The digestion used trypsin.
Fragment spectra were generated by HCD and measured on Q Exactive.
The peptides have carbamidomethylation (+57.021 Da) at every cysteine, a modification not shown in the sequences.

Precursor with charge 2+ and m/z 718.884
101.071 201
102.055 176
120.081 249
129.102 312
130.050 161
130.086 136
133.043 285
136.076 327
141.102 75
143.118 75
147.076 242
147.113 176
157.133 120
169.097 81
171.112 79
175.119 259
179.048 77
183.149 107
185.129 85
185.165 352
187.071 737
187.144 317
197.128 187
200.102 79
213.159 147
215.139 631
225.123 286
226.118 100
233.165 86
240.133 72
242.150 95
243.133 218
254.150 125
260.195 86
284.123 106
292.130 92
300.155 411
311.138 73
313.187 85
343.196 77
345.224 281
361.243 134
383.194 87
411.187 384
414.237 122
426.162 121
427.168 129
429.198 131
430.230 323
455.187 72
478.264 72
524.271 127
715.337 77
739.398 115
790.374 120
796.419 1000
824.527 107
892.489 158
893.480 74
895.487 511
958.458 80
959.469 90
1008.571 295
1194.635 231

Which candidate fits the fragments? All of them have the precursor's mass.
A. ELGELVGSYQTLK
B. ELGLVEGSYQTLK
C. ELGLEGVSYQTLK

The peptide is ELGELVGSYQTLK (A). Matched b and y fragment ions: 11 for A, 8 for B and 8 for C.

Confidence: 0.99
Assigned peaks: Imm-Q at 101.07, a1 at 102.06, y1-18 at 129.10, y1-17 at 130.09, Imm-Y at 136.08, internal LG-28 at 143.12, y1 at 147.11, internal LG at 171.11, internal LV-28 at 185.17, internal GE at 187.07, internal LV at 213.16, a2 at 215.14, b2-18 at 225.12, b2 at 243.13, y2 at 260.20, internal YQ at 292.13, b3 at 300.16, internal QTL at 343.20, y3 at 361.24, b4-18 at 411.19, b4 at 429.20, b5-18 at 524.27, y6 at 739.40, y7 at 796.42, y8 at 895.49, y9 at 1008.57, y11 at 1194.64